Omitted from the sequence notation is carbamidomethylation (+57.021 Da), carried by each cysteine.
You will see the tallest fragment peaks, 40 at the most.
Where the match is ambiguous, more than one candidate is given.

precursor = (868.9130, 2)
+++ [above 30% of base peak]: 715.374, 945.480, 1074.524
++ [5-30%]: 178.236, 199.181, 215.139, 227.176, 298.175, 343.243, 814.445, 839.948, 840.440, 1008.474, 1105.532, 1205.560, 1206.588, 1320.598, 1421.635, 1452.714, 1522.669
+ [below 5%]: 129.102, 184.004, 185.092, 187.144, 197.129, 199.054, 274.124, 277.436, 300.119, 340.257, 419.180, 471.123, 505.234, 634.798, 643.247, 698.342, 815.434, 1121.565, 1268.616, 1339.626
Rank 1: LTTTDMEMVPLENSR
Conf.: 99%
Next best: nothing close
Calculated mass: 1735.8121 Da
Explained intensity: 63%
Cleavages seen: 9 of 14
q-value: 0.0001
Protein: Leucine-rich PPR motif-containing protein, mitochondrial (LOC113497831, A0A7E5VYJ3)
Location: 630-644
Organism: Trichoplusia ni
Neutral mass: 1735.811 Da
Order not shown by the fragments: L1-T2, P10-L11, E12-R15
Annotated peaks: 187.14 a(2), 197.13 b(2)-H2O, 215.14 b(2), 298.18 b(3)-H2O, 419.18 internal TTTD, 505.23 y(4), 698.34 y(6)-NH3, 715.37 y(6), 814.45 y(7), 945.48 y(8), 1074.52 y(9), 1205.56 y(10), 1320.60 y(11), 1421.64 y(12), 1522.67 y(13)

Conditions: Species listed for the study: Spodoptera frugiperda and Trichoplusia ni. Sample details: strain: High Five; material: cells; extract: tryptic peptides, high pH reversed-phase prefractionated; method: MaxQuant Andromeda peak list, HCD FTMS. Proteins were cut into peptides with trypsin. Processing: isotope clusters collapsed and converted to charge 1; other peaks left as measured.